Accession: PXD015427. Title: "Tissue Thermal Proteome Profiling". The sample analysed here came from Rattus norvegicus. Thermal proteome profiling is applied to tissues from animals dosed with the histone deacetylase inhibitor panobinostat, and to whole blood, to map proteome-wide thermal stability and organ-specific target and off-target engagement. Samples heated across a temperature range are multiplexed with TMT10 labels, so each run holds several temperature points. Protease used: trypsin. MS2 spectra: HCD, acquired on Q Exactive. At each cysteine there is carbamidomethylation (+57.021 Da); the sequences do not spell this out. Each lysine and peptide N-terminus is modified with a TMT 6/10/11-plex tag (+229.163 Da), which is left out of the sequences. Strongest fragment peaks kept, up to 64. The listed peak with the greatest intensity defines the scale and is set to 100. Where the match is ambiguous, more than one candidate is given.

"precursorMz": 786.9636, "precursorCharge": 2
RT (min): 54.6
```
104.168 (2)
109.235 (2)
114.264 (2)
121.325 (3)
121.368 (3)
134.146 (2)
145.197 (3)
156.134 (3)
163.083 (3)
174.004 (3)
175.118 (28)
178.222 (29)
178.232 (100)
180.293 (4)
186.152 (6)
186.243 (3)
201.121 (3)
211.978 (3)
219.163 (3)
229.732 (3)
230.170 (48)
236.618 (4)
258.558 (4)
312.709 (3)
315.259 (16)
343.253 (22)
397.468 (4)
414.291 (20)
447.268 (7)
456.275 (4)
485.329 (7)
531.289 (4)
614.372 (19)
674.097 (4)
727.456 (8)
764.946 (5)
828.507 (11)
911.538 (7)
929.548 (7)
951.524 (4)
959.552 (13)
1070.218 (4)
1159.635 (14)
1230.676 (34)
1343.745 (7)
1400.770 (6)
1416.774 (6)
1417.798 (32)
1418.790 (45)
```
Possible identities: {"LAAELTTLGAVER": "firm"}
PTMs: only the fixed ones
Calculated monoisotopic mass: 1571.9086 Da
Error: +2.6 ppm
Explained intensity: 44%
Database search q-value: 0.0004
Source protein: Family with sequence similarity 98, member C (Fam98c, F1LQ27)
Protein's organism: Rattus norvegicus
Marked peaks:
```
104.168 (2) unassigned
109.235 (2) unassigned
114.264 (2) unassigned
121.325 (3) unassigned
121.368 (3) unassigned
134.146 (2) unassigned
145.197 (3) unassigned
156.134 (3) unassigned
163.083 (3) unassigned
174.004 (3) unassigned
175.118 (28) y(1)
178.222 (29) unassigned
178.232 (100) unassigned
180.293 (4) unassigned
186.152 (6) unassigned
186.243 (3) unassigned
201.121 (3) unassigned
211.978 (3) unassigned
219.163 (3) unassigned
229.732 (3) unassigned
230.170 (48) cleaved tag
236.618 (4) unassigned
258.558 (4) unassigned
312.709 (3) unassigned
315.259 (16) a(1)
343.253 (22) b(1)
397.468 (4) unassigned
414.291 (20) b(2)
447.268 (7) unassigned
456.275 (4) unassigned
485.329 (7) b(3)
531.289 (4) y(5)
614.372 (19) b(4)
674.097 (4) unassigned
727.456 (8) b(5)
764.946 (5) unassigned
828.507 (11) b(6)
911.538 (7) b(7)-H2O
929.548 (7) b(7)
951.524 (4) unassigned
959.552 (13) y(9)
1070.218 (4) unassigned
1159.635 (14) y(11)
1230.676 (34) y(12)
1343.745 (7) unassigned
1400.770 (6) unassigned
1416.774 (6) unassigned
1417.798 (32) unassigned
1418.790 (45) unassigned
```